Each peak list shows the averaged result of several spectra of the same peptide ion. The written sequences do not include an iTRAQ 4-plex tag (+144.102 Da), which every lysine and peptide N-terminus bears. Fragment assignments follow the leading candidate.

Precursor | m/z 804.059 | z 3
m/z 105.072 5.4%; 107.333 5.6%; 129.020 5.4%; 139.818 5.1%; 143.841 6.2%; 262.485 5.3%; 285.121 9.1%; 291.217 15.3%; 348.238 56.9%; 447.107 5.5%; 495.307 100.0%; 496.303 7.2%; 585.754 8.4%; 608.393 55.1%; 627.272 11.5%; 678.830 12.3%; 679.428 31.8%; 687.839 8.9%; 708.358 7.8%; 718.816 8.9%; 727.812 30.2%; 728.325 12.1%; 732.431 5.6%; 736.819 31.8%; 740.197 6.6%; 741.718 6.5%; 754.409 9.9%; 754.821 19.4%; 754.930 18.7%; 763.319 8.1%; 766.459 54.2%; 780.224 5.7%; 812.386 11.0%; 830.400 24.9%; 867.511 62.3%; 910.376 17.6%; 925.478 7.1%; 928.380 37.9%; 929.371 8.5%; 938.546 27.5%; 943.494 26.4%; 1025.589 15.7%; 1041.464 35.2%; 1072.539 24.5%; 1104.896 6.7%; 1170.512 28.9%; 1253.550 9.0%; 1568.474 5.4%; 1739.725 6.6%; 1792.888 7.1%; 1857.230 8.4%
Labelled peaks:
y1 +K 291.217
y2 +G 348.238
y3 +F 495.307
y4 +I 608.393
y5 +A 679.428
y6 +S 766.459
y7 +T 867.511
y8 +A 938.546
y9 +S 1025.589
b7 928.380
b8 +I 1041.464
b9 +E 1170.512
b7-H3PO4 830.400
b7-H2O 910.376
b8-H3PO4 943.494
b9-H3PO4 1072.539
b10-H2O 1253.550
y3 M+1 496.303
b7 M+1 929.371
Possible peptides:
1) ATLS(+79.97)DSEIETNSATSAIFGK (0.80)
2) AT(+79.97)LSDSEIETNSATSAIFGK (0.15)
Protein: MAP kinase-activating death domain protein (Madd, Q80U28)

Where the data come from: The biological material was derived from Mus musculus. Precursors were fragmented using HCD.